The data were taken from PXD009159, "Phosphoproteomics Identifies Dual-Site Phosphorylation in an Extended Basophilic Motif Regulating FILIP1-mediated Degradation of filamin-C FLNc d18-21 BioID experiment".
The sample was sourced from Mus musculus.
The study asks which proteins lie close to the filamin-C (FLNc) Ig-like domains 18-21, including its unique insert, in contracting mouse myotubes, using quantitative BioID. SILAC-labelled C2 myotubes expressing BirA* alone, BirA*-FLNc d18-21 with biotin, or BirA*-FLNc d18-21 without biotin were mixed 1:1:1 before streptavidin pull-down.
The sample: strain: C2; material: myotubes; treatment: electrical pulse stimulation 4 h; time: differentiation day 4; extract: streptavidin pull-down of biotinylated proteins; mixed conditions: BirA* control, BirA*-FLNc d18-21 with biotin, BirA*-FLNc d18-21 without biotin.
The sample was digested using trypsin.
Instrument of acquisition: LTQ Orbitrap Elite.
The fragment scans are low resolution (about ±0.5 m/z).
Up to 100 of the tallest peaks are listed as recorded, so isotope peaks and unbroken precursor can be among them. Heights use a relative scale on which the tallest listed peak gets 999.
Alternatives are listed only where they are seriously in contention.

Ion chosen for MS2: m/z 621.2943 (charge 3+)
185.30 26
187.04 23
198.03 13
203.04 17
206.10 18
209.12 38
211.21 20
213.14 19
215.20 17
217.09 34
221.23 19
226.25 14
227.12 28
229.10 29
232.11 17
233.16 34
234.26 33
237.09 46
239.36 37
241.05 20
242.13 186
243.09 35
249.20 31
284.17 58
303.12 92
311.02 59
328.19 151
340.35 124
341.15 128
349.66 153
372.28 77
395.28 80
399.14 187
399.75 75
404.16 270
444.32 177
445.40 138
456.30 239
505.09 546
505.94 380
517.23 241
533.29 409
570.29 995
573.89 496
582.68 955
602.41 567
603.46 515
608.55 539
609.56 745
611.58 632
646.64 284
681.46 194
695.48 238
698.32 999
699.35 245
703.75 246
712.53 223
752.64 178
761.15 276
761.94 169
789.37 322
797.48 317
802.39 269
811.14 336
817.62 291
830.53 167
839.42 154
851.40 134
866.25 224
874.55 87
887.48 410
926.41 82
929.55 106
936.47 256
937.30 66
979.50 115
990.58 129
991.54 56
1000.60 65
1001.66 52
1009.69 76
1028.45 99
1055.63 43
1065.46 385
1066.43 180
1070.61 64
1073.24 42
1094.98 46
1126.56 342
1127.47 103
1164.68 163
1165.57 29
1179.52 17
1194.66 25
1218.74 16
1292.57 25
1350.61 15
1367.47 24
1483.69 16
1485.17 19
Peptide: K[Label:13C(6)15N(2)]DSGEYTFEVQNDVGR[Label:13C(6)15N(4)]
Match confidence: confident
Precursor error: +0.1 ppm
Share of listed intensity explained: 46%
Bonds covered: 9 of 15
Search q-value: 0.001
Species: Mus musculus
Measured neutral mass: 1860.861 Da
Ions assigned: 242.13 [y2], 341.15 [y3], 456.30 [y4], 570.29 [y5], 698.32 [y6], 349.66 [y6++], 797.48 [y7], 399.14 [y7++], 926.41 [y8], 789.37 [b7], 395.28 [b7++], 936.47 [b8], 1065.46 [b9], 533.29 [b9++], 1164.68 [b10], 582.68 [b10++], 1292.57 [b11], 646.64 [b11++], 703.75 [b12++], 761.15 [b13++], 811.14 [b14++], 839.42 [b15++], 573.89 [b10-H2O++], 830.53 [b15-H2O++], 699.35 [y6 13C], 937.30 [b8 13C], 1066.43 [b9 13C], 1165.57 [b10 13C]